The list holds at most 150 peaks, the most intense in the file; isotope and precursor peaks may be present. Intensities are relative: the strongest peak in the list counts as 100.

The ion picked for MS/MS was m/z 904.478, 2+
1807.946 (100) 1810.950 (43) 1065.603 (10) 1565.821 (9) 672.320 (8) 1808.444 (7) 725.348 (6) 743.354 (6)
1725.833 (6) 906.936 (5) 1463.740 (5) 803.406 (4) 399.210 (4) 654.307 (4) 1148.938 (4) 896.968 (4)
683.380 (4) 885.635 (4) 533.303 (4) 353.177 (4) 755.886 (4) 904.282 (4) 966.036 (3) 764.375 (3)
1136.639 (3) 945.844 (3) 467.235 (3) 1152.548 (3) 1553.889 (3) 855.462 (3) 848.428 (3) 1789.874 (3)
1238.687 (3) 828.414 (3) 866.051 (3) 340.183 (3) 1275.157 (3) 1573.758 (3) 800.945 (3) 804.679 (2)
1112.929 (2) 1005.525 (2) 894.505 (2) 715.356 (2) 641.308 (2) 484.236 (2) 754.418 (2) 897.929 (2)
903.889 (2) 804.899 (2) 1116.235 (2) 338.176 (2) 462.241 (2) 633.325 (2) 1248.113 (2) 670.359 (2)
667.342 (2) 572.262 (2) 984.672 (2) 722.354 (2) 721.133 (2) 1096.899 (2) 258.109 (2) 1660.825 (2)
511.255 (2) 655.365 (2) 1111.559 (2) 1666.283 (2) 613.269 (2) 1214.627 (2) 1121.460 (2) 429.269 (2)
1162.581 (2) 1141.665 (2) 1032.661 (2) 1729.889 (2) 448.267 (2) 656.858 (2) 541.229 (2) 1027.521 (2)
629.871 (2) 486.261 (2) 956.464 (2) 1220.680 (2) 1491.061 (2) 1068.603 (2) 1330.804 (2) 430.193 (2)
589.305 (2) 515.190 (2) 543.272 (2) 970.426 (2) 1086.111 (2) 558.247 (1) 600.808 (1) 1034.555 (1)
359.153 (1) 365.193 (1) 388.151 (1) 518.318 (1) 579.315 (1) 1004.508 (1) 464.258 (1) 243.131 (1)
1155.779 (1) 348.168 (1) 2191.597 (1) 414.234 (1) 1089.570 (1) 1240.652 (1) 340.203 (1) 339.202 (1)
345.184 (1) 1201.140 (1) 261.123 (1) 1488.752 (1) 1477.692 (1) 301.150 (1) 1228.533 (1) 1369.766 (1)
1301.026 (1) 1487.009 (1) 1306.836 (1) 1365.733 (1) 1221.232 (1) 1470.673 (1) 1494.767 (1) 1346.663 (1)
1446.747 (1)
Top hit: IEAEGATAPLTELLHSR
Match probability: 0.85
Also possible: something unlisted (prob. 0.15)
Modified residues: none
Chemical formula: C78H130N22O27
Theoretical neutral mass: 1806.9476 Da
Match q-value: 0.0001
Precursor neutral mass: 1806.941 Da
Termini: one end was not made by the enzyme
Stretches of unproven order: I1-E2, G5-T7, P9-L10, E12-L14, H15-R17
Annotated peaks:
243.131 b2
399.210 y3
533.303 y9++
654.307 b7-H2O
672.320 b7
683.380 y13++
715.356 a8
725.348 b8-H2O
743.354 b8
754.418 y6
855.462 y7
1065.603 y9
1136.639 y10
1365.733 y13
1494.767 y14
1565.821 y15
1807.946 precursor

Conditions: Material from Mus musculus was analysed. Recorded for this sample: treatment: proximity-dependent biotinylation of Lima1 interactors; extract: anti-biotin antibody enrichment of biotinylated peptides. Proteins were proteolysed with trypsin. Measured on timsTOF Pro. Peaks come from MaxQuant's processed lists, in which most multiply charged fragments are given as 1+.